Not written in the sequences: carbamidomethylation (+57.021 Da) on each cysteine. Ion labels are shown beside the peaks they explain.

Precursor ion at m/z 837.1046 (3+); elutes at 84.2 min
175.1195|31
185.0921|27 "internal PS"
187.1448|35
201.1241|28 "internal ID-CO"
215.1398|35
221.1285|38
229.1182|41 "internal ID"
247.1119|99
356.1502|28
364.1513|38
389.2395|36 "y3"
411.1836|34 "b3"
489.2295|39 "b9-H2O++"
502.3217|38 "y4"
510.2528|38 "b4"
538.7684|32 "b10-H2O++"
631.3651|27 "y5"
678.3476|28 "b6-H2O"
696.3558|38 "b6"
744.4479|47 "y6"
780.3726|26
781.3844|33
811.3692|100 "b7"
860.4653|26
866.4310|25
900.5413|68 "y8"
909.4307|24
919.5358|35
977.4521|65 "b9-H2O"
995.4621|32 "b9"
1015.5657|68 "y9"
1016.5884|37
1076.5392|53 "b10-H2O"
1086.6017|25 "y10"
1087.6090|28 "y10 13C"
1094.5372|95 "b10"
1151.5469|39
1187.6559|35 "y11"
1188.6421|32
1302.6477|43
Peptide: LCHVSVDPSVIDTADGVLELIEK
Confidence: very high
Error: +5.5 ppm
Explained intensity: 62%
Bond coverage: 14 of 22
Stretches of unproven order: L1-H3, S5-V6, P8-S9, I11-D12, G16-V17, I21-K23

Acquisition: The protease used was trypsin. Note that fragmentation was by HCD.